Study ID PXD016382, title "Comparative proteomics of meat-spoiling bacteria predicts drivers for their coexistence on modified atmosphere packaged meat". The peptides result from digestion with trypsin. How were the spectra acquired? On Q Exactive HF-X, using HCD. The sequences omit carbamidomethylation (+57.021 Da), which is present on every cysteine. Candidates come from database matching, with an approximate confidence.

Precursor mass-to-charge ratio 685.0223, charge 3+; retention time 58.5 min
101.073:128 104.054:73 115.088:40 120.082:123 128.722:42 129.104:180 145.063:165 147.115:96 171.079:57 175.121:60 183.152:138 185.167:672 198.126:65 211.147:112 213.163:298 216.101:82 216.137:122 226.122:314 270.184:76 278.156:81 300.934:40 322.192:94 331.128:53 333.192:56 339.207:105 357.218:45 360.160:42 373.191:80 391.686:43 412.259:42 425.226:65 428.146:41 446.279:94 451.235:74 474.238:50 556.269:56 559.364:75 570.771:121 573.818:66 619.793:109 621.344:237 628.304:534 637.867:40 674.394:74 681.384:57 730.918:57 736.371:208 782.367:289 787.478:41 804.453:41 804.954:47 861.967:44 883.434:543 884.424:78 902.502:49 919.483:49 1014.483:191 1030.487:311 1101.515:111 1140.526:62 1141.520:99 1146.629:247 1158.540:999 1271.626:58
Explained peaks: 175.121: y1; 333.192: y3; 446.279: y4; 559.364: y5; 674.394: y6; 787.478: y7; 902.502: y8; 1146.629: y10; 573.818: y10^2+; 637.867: y11^2+; 681.384: y12^2+; 730.918: y13^2+; 804.453: y14^2+; 861.967: y15^2+; 919.483: y16^2+; 145.063: b2; 216.101: b3; 331.128: b4; 428.146: b5-H2O; 120.082: immonium F; 804.954: y14^2+ M+1
Potential peptides:
1) SGADDFVSKPFDLDILSAR	0.99
Modified residues: none; Formula: C91H141N23O31; Calculated mass: 2052.0164 Da; Precursor neutral mass: 2052.045 Da; Residues the ladder does not order: S1-G2, P10-F11, S17-A18
Probable second peptide in the scan: VLGSMFDGIEFR (2+, m/z 685.85): 213.163: b2; 270.184: b3; 322.192: y2; 357.218: b4; 451.235: y3; 621.344: y5; 736.371: y6; 1014.483: y8; 1101.515: y9; 1158.540: y10; 1271.626: y11